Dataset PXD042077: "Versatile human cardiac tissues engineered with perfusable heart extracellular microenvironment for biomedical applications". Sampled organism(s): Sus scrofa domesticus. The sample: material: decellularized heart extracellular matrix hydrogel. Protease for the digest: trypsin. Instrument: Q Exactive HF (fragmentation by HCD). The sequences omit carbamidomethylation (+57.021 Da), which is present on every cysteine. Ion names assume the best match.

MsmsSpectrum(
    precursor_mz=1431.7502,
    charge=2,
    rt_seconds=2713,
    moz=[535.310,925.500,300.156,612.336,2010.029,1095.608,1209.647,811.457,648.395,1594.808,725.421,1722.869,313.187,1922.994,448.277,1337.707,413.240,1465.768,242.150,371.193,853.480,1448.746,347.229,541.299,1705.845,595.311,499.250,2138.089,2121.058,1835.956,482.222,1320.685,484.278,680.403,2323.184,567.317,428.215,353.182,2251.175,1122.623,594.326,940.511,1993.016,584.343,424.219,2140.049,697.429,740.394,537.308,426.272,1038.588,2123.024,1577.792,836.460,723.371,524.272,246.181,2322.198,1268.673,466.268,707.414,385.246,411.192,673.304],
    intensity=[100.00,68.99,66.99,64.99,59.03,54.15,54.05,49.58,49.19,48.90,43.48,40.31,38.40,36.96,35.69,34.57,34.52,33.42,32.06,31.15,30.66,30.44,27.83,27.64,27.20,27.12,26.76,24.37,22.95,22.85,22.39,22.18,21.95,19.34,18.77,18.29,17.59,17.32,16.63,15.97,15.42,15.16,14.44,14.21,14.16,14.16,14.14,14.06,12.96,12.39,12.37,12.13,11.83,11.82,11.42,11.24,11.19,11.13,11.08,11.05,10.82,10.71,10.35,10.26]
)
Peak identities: 535.31 y(5)+ | 925.50 y(8)+ | 300.16 b(3)+ | 612.34 b(6)+ | 2010.03 y(18)+ | 1095.61 y(10)+ | 1209.65 y(11)+ | 811.46 y(7)+ | 648.40 y(6)+ | 1594.81 y(14)+ | 725.42 b(7)+ | 1722.87 y(15)+ | 313.19 internal LQA | 1922.99 y(17)+ | 448.28 y(4)+ | 1337.71 y(12)+ | 413.24 b(4)+ | 1465.77 y(13)+ | 242.15 internal LQ | 371.19 internal ELQ | 853.48 b(8)+ | 1448.75 y(13)-NH3+ | 347.23 y(3)+ | 541.30 b(5)+ | 1705.85 y(15)-NH3+ | 595.31 b(6)-NH3+ | 499.25 internal LQEQ | 2138.09 y(19)+ | 2121.06 y(19)-NH3+ | 1835.96 y(16)+ | 1320.69 y(12)-NH3+ | 2323.18 y(21)+ isotope | 428.22 internal GELQ | 353.18 internal ELQ-H2O | 2251.18 y(20)+ | 1122.62 b(11)-H2O+ | 594.33 b(6)-H2O+ | 940.51 b(9)+ | 584.34 a(6)+ | 697.43 a(7)+ | 426.27 internal LQAL | 1038.59 y(9)+ | 1577.79 y(14)-NH3+ | 836.46 b(8)-NH3+ | 524.27 b(5)-NH3+ | 246.18 y(2)+ | 2322.20 y(21)+ | 707.41 b(7)-H2O+ | 385.25 a(4)+
Candidate: LGELQALQSSLQEQQNGLNYLSTTVK [confident]
Modifications: none; Elemental formula: C123H204N34O44; Backbone bonds with an ion: 22 of 25; Precursor neutral mass: 2861.486 Da